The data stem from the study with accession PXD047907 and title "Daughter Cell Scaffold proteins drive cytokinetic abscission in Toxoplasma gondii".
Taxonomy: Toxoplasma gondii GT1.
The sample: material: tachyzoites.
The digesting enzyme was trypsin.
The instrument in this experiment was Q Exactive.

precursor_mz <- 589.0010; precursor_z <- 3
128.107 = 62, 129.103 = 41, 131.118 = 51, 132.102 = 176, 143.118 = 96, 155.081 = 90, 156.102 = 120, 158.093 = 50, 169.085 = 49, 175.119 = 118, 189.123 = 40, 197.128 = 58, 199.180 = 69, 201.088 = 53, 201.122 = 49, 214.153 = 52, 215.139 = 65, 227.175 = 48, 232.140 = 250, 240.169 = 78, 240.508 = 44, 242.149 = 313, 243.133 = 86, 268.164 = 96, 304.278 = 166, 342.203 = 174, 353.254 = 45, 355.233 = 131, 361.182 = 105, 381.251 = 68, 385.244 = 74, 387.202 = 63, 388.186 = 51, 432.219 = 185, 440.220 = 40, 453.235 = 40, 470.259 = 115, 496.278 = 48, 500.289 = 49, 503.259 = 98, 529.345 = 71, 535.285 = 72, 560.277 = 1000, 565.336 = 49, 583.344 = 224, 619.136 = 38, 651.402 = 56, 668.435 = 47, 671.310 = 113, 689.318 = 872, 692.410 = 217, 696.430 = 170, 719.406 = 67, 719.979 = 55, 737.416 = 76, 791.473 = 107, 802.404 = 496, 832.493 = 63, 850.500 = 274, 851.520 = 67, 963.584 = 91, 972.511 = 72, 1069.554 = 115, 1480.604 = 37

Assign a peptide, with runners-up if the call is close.
#1 IQLLDLPGIIEGAAEGR: very strong

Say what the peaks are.
- int PG, 155.081
- y1-NH3, 158.093
- y1, 175.119
- int LL-CO, 199.180
- int AE, 201.088
- a2, 214.153
- int IE-CO, 215.139
- int LL, 227.175
- y2, 232.140
- b2, 242.149
- int IE, 243.133
- int LPG, 268.164
- int LLD, 342.203
- b3, 355.233
- y3, 361.182
- int LPGI, 381.251
- y4, 432.219
- int QLLD, 470.259
- y5, 503.259
- y11^2+, 535.285
- y6, 560.277
- b5-H2O, 565.336
- b5, 583.344
- a6, 668.435
- y7-H2O, 671.310
- y7, 689.318
- b6, 696.430
- y8, 802.404
- b8-H2O, 832.493
- b8, 850.500
- b9, 963.584
- y10, 972.511
- y11, 1069.554

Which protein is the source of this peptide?
Putative GTP-binding protein (TGGT1_233260, A0A125YK69), residues 135 to 151.

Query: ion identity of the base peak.
For m/z 560.277, the assignment is y6: the last 6 residues (GAAEGR), charge 1+.

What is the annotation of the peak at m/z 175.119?
The identity of the m/z 175.119 peak is y1: the last residue (R), charge 1+.

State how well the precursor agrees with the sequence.
The calculated value is m/z 589.0000, and the resulting error is +1.7 ppm.